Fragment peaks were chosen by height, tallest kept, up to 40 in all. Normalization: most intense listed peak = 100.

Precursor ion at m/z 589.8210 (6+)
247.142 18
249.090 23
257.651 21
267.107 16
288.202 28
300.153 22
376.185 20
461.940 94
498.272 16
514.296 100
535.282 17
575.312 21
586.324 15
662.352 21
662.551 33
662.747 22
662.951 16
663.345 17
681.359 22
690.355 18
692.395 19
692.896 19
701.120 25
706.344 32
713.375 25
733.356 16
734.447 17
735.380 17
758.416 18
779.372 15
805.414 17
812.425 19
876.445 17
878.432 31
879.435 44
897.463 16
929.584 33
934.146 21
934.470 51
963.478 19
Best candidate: IIIKEHPVIESHPDNALEDLRLDKPFPELR
Est. probability: 60%
Precursor neutral mass: 3532.882 Da
Interpreted peaks: 288.202 = y2, 514.296 = y4, 257.651 = y4++, 758.416 = y6, 692.395 = y11++, 461.940 = y11+++, 713.375 = y18+++, 934.146 = y24+++, 734.447 = b6, 897.463 = b16++, 663.345 = internal PVIESH, 692.896 = y11++ isotope

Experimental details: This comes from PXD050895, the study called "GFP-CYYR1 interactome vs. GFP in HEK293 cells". Species: Homo sapiens. Sample details: strain: HEK293; material: cell lysate; extract: GFP-Trap affinity pull-down. The proteins had been digested by trypsin. Instrument: Q Exactive HF-X (fragmentation by HCD).